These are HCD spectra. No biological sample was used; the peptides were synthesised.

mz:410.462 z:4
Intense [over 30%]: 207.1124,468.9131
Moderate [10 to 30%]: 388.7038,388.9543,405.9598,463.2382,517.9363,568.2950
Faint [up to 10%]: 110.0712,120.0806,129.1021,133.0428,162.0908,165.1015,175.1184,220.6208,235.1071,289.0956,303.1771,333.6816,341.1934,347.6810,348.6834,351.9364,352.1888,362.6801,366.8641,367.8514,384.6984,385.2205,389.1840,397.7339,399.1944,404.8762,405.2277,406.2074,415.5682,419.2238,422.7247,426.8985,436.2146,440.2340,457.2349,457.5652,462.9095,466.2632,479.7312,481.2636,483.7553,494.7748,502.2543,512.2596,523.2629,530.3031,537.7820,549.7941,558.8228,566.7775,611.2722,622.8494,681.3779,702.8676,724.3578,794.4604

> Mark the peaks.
{"110.07": "immonium H", "120.08": "immonium F", "133.04": "immonium C(cam)", "175.12": "y1", "207.11": "a2", "220.62": "y3(2+)", "235.11": "b2", "289.10": "internal-C[Carbamidomethyl]Q", "303.18": "y2", "341.19": "y5(2+)", "351.94": "y11(4+)", "352.19": "y11(4+)+i", "388.70": "y12(4+)", "388.95": "y12(4+)+i", "397.73": "y6(2+)", "405.96": "precursor-H2O(4+)", "406.21": "precursor-NH3(4+)", "415.57": "y10(3+)", "440.23": "y3", "466.26": "y7(2+)", "468.91": "y11(3+)", "479.73": "b8(2+)", "494.77": "y8(2+)", "517.94": "y12(3+)", "558.82": "y9(2+)", "568.30": "y4", "622.85": "y10(2+)", "681.38": "y5", "702.87": "y11(2+)", "794.46": "y6"}

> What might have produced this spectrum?
SFC[Carbamidomethyl]QKGHLIQHQR
Confidence in the match: 0.99